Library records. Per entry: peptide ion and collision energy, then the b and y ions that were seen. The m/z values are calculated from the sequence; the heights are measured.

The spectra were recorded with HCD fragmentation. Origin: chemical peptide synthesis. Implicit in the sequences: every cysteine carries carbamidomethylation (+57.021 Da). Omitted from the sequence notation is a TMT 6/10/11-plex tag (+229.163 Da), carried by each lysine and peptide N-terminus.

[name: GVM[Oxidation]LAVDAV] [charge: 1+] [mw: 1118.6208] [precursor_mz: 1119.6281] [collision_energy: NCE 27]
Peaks
287.192 | 40 <b1>;
386.260 | 220 <b2>;
533.295 | 220 <b3>;
646.380 | 300 <b4>;
717.417 | 589 <b5>;
734.375 | 20 <y7>;
816.485 | 699 <b6>;
931.512 | 999 <b7>;
1002.549 | 440 <b8>

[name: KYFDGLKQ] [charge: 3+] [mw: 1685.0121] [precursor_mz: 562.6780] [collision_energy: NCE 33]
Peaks
147.076 | 40 <y1>;
294.218 | 90 <b1++>;
375.749 | 110 <b2++>;
449.284 | 120 <b3++>;
504.334 | 110 <y2>;
506.797 | 999 <b4++>;
535.308 | 90 <b5++>;
587.428 | 30 <b1>;
591.850 | 90 <b6++>;
617.418 | 20 <y3>;
674.440 | 430 <y4>;
770.479 | 30 <b7++>;
789.467 | 70 <y5>;
936.535 | 30 <y6>;
1012.587 | 20 <b4>;
1099.599 | 30 <y7>

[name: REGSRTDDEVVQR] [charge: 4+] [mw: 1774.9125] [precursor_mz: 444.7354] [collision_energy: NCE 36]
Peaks
175.119 | 280 <y1>;
272.494 | 80 <b5+++>;
303.178 | 260 <y2>;
344.519 | 839 <b7+++>;
382.862 | 999 <b8+++>;
402.246 | 579 <y3>;
425.876 | 669 <b9+++>;
458.899 | 180 <b10+++>;
501.314 | 270 <y4>;
516.275 | 90 <b7++>;
573.789 | 290 <b8++>;
630.357 | 280 <y5>;
638.310 | 340 <b9++>;
687.844 | 260 <b10++>;
695.831 | 120 <y12++>;
745.384 | 200 <y6>

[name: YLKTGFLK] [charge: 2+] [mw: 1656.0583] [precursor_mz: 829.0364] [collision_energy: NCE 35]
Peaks
376.276 | 999 <y1>;
393.234 | 919 <b1>;
489.360 | 350 <y2>;
506.318 | 500 <b2>;
576.381 | 290 <y6++>;
584.860 | 240 <b6++>;
632.923 | 350 <y7++>;
636.428 | 190 <y3>;
641.402 | 280 <b7++>;
693.450 | 460 <y4>;
794.497 | 639 <y5>;
863.576 | 699 <b3>;
964.623 | 240 <b4>;
1021.645 | 170 <b5>;
1151.755 | 380 <y6>;
1168.713 | 210 <b6>;
1264.839 | 230 <y7>;
1281.797 | 310 <b7>

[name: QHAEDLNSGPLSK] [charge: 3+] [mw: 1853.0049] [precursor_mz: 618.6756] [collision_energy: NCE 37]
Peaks
248.147 | 160 <b2++>;
283.666 | 140 <b3++>;
337.226 | 110 <y4++>;
348.187 | 180 <b4++>;
358.229 | 120 <b1>;
376.276 | 240 <y1>;
405.701 | 999 <b5++>;
462.243 | 110 <b6++>;
463.308 | 729 <y2>;
495.288 | 230 <b2>;
519.264 | 100 <b7++>;
562.780 | 30 <b8++>;
566.325 | 110 <b3>;
576.392 | 260 <y3>;
591.291 | 20 <b9++>;
673.445 | 380 <y4>;
695.367 | 90 <b4>;
696.359 | 20 <b11++>;
730.466 | 210 <y5>;
810.394 | 310 <b5>;
817.498 | 130 <y6>;
923.478 | 80 <b6>;
931.541 | 50 <y7>;
1037.521 | 60 <b7>;
1124.553 | 20 <b8>;
1181.575 | 30 <b9>

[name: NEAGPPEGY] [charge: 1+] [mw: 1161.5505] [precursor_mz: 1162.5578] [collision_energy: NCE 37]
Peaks
182.081 | 30 <y1>;
239.103 | 20 <y2>;
344.213 | 370 <b1>;
368.145 | 10 <y3>;
465.198 | 230 <y4>;
473.256 | 999 <b2>;
544.293 | 639 <b3>;
562.251 | 519 <y5>;
601.314 | 739 <b4>;
619.272 | 20 <y6>;
698.367 | 150 <b5>;
795.420 | 10 <b6>;
924.462 | 70 <b7>;
981.484 | 30 <b8>

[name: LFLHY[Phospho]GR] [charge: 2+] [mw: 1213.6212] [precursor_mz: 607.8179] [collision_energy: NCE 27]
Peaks
175.119 | 490 <y1>;
232.140 | 180 <y2>;
343.254 | 999 <b1>;
475.170 | 270 <y3>;
490.323 | 460 <b2>;
492.251 | 200 <b5++>;
520.762 | 90 <b6++>;
603.407 | 410 <b3>;
612.229 | 450 <y4>;
725.313 | 400 <y5>;
740.466 | 240 <b4>;
872.381 | 759 <y6>;
983.495 | 80 <b5>;
1040.517 | 230 <b6>

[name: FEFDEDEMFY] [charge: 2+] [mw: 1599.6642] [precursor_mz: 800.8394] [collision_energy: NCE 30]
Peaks
182.081 | 110 <y1>;
329.150 | 380 <y2>;
377.239 | 50 <b1>;
460.190 | 20 <y3>;
506.281 | 110 <b2>;
653.350 | 140 <b3>;
768.377 | 290 <b4>;
897.419 | 190 <b5>;
1012.446 | 390 <b6>;
1141.489 | 999 <b7>;
1272.529 | 440 <b8>

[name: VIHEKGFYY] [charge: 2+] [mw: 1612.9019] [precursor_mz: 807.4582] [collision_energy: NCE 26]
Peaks
329.239 | 390 <b1>;
442.323 | 390 <b2>;
533.345 | 260 <b5++>;
561.855 | 170 <b6++>;
579.382 | 100 <b3>;
586.801 | 70 <y7++>;
635.390 | 659 <b7++>;
643.343 | 110 <y8++>;
708.424 | 240 <b4>;
716.921 | 999 <b8++>;
906.492 | 240 <y5>;
1035.535 | 290 <y6>;
1172.594 | 470 <y7>;
1285.678 | 589 <y8>

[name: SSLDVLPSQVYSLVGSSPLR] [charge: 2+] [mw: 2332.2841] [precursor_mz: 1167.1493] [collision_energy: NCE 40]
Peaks
175.119 | 70 <y1>;
317.202 | 100 <b1>;
385.256 | 60 <y3>;
404.234 | 130 <b2>;
472.288 | 30 <y4>;
517.318 | 70 <b3>;
559.320 | 10 <y5>;
616.341 | 50 <y6>;
632.345 | 999 <b4>;
715.410 | 30 <y7>;
731.414 | 330 <b5>;
828.494 | 30 <y8>;
844.498 | 250 <b6>;
915.526 | 40 <y9>;
1028.583 | 20 <b8>;
1078.589 | 50 <y10>;
1156.641 | 20 <b9>;
1177.658 | 30 <y11>;
1255.710 | 20 <b10>;
1305.716 | 20 <y12>;
1392.748 | 40 <y13>;
1489.801 | 320 <y14>;
1602.885 | 80 <y15>;
1701.953 | 60 <y16>

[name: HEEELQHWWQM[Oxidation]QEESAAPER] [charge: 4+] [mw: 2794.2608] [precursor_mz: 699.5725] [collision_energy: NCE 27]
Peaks
201.111 | 90 <y3++>;
236.629 | 30 <y4++>;
313.161 | 50 <b3++>;
315.664 | 40 <y6++>;
377.682 | 80 <b4++>;
378.191 | 40 <b7+++>;
401.214 | 739 <y3>;
434.224 | 50 <b5++>;
472.251 | 589 <y4>;
498.253 | 60 <b6++>;
543.289 | 460 <y5>;
544.930 | 200 <b10+++>;
566.783 | 210 <b7++>;
582.253 | 40 <y10++>;
593.942 | 380 <b11+++>;
625.314 | 30 <b3>;
630.321 | 999 <y6>;
636.628 | 120 <b12+++>;
659.823 | 410 <b8++>;
752.862 | 619 <b9++>;
754.357 | 140 <b4>;
759.363 | 879 <y7>;
816.891 | 889 <b10++>;
867.441 | 60 <b5>;
888.406 | 250 <y8>;
890.409 | 450 <b11++>;
954.438 | 190 <b12++>;
995.500 | 80 <b6>;
1016.464 | 70 <y9>;
1018.960 | 130 <b13++>;
1083.481 | 60 <b14++>;
1132.558 | 50 <b7>